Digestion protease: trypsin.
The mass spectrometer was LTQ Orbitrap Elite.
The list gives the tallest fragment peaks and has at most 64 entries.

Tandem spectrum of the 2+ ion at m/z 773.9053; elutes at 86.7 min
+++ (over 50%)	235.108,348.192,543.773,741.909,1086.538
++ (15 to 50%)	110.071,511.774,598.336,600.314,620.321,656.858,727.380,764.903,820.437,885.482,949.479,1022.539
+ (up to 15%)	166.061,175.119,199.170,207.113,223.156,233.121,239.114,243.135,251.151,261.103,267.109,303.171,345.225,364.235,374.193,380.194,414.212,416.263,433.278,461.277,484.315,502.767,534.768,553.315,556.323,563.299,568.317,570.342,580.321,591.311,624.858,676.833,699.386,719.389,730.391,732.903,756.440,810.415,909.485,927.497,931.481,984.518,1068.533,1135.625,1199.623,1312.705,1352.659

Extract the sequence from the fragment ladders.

Since the precursor at m/z 773.9053 has charge 2+, its neutral mass is 1545.796 Da.

y ions read from the C-terminal end; the starting point is water plus a proton (19.018):
y1 175.119: +156.101 = R
y3 345.225: +170.106 = possibly A + V, or G + L/I
y4 416.263: +71.038 = A
y5 563.299: +147.036 = M(+15.99)
y6 620.321: +57.022 = G
y7 719.389: +99.068 = V
y8 820.437: +101.048 = T
y9 949.479: +129.042 = E
y10 1086.538: +137.059 = H
y11 1199.623: +113.085 = L/I
y12 1312.705: +113.082 = L/I
End of the y ladder to MH+: 234.10 = possibly A + Y, or F + S, or H + P

With a proton (1.007) as the starting point, the b ladder from the N-terminus reads:
b2 235.108: +234.101 = possibly A + Y, or F + S, or H + P
b3 348.192: +113.084 = L/I
b4 461.277: +113.085 = L/I
b5 598.336: +137.059 = H
b6 727.380: +129.044 = E
b8 927.497: +200.117 = possibly L/I + S, or T + V
b9 984.518: +57.021 = G

These steps get as far as {234.101}LLHETVGM[+15.9949]A{170.106}R, leaving the gaps open. Any L could be I.

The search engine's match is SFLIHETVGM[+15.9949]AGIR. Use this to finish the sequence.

234.101 = SF (calculated 234.100)
170.106 = GI (calculated 170.106)
Calculated mass 1545.797 Da; observed 1545.796 Da.

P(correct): 0.99
Labelled peaks: H immonium 110.071, y1 175.119, a2 207.113, int IH-CO 223.156, b2 235.108, int HE-CO 239.114, int IH 251.151, int HE 267.109, y3 345.225, b3 348.192, int LIH 364.235, int IHE 380.194, y4 416.263, b4 461.277, y10-CH4SO++ 511.774, y10-H2O++ 534.768, y10++ 543.773, y6-CH4SO 556.323, y5 563.299, y11-CH4SO++ 568.317, a5 570.342, b5-H2O 580.321, y11-H2O++ 591.311, b5 598.336, y11++ 600.314, y6 620.321, y12-CH4SO++ 624.858, y12++ 656.858, a6 699.386, y7 719.389, b6 727.380, y13++ 730.391, precursor-CH4SO++ 741.909, y8-CH4SO 756.440, precursor-H2O++ 764.903, b7-H2O 810.415, y8 820.437, y9-CH4SO 885.482, b8-H2O 909.485, b8 927.497, y9 949.479, b9 984.518, y10-CH4SO 1022.539, y10-H2O 1068.533, y10 1086.538, y11-CH4SO 1135.625, y11 1199.623, y12 1312.705